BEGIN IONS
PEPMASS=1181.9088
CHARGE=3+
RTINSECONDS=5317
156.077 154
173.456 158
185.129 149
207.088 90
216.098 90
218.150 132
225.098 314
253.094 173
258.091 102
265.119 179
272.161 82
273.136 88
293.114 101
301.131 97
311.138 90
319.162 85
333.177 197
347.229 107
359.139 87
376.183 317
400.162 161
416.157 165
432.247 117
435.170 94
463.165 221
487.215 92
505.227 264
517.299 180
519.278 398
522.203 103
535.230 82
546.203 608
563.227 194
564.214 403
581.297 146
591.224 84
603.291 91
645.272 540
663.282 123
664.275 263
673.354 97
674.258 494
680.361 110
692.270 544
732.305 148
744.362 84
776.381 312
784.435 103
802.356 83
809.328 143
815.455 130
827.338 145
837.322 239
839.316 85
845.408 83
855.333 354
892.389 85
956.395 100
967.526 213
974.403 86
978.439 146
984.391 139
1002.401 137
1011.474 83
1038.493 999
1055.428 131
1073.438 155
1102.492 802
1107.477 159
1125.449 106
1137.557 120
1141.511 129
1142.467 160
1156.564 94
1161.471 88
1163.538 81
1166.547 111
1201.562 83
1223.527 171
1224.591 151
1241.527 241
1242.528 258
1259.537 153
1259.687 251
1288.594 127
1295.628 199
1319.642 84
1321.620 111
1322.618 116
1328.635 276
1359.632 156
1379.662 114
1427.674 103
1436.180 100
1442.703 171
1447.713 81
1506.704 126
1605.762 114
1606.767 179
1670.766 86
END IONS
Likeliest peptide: LASSTNVNTPNIGMYTDK(me)STITLESDGTIEGGDK, probability 0.30
What each peak is:
y4: 376.183
y8: 776.381
y25²⁺: 1328.635
y5: 505.227
y16-NH3 isotope: 1606.767
y11: 1107.477
b2: 185.129
y10: 978.439
y13 isotope: 1322.618
y16-NH3: 1605.762
y22²⁺: 1166.547
y13: 1321.620
y27-NH3²⁺: 1427.674
y27²⁺: 1436.180
b7: 673.354
y5-H2O: 487.215
y3: 319.162
y25-H2O²⁺: 1319.642
b3: 272.161

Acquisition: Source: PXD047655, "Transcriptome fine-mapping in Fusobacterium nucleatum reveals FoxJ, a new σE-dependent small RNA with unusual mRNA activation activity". The biological material was derived from Fusobacterium nucleatum subsp. nucleatum ATCC 23726. Recorded for this sample: strain: ATCC 23726; material: cells; genome: NZ_CP028109.1. The protein sample was treated with trypsin for digestion. Fragmentation was carried out by HCD, with Orbitrap Fusion as the instrument.